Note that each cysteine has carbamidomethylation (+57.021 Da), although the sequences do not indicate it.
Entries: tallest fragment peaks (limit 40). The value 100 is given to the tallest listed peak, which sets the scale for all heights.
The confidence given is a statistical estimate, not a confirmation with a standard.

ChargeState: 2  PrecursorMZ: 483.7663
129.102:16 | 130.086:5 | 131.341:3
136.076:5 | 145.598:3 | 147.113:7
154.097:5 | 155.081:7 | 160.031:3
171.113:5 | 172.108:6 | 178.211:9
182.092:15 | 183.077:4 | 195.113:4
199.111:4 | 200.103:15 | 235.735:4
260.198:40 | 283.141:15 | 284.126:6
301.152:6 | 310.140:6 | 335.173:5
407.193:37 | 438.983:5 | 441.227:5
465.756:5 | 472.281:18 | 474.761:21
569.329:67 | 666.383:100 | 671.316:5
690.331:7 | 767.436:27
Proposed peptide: QATPPPDLK (prob. 0.99)
Theoretical neutral mass: 965.5182 Da; Explained intensity: 84%; Bonds covered: 6 of 8; Taxon: Trichoplusia ni; Observed mass: 965.518 Da; Stretches of unproven order: Q1-A2, P6-D7
Matched peaks:
  147.113 y1
  260.198 y2
  472.281 y4
  569.329 y5
  666.383 y6
  767.436 y7
  200.103 b2
  301.152 b3
  129.102 y1-H2O
  130.086 y1-NH3
  182.092 b2-H2O
  183.077 b2-NH3
  283.141 b3-H2O
  284.126 b3-NH3
  172.108 a2
  474.761 p-H2O²⁺
  195.113 int. PP
  310.140 int. PPD
  407.193 int. PPPD

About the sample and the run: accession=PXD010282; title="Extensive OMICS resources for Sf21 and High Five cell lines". Species listed for the study: Spodoptera frugiperda and Trichoplusia ni. Recorded for this sample: strain: High Five; material: cells; extract: tryptic peptides, high pH reversed-phase prefractionated; method: MaxQuant Andromeda peak list, HCD FTMS. Cleavage enzyme: trypsin. The peak lists were processed by MaxQuant, which moves fragments of known charge to their 1+ m/z.